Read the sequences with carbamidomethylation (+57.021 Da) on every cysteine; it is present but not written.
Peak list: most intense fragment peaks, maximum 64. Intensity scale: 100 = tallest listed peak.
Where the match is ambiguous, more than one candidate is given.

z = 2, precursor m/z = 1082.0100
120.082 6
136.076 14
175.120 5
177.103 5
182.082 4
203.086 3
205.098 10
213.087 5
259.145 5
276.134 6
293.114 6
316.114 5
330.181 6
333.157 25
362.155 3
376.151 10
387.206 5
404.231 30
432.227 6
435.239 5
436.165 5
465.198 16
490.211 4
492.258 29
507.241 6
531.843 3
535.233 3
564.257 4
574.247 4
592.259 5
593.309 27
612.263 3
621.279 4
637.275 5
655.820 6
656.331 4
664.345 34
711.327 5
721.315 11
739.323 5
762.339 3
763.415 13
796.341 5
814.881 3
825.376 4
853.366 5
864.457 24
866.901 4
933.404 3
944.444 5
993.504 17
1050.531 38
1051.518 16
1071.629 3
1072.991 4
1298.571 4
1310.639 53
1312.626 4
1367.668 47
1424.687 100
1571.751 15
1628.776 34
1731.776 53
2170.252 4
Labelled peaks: 120.082 [imm F], 136.076 [imm Y], 175.120 [y1], 177.103 [internal GF-CO], 205.098 [internal GF], 276.134 [b3], 435.239 [y3], 492.258 [y4], 507.241 [a5], 535.233 [b5], 574.247 [b6-H2O], 592.259 [b6], 593.309 [y5], 655.820 [y12++], 664.345 [y6], 711.327 [a7], 721.315 [b7-H2O], 739.323 [b7], 763.415 [y7], 796.341 [b8], 814.881 [y16++], 825.376 [a9], 853.366 [b9], 864.457 [y8], 944.444 [y18++], 993.504 [y9], 1050.531 [y10], 1072.991 [p-H2O++], 1310.639 [y12], 1367.668 [y13], 1424.687 [y14], 1571.751 [y15], 1628.776 [y16]
Putative peptide: FAGVCGFGGPYGETVATGPYR
Estimated confidence: fairly high, 95%
Mods: only the fixed ones | Calculated monoisotopic mass: 2161.9891 Da | Error: +7.5 ppm | Backbone bonds with an ion: 15 of 20 | Protein: Constitutive coactivator of PPAR-gamma-like protein 1 (FAM120A, Q9NZB2) | Protein positions: 888-908 | Species: Homo sapiens | Observed mass: 2162.005 Da | Residues the ladder does not order: F1-G3, V4-C5, P10-Y11, P19-Y20

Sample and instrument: Biological source: Homo sapiens. For these spectra the fragmentation method was HCD.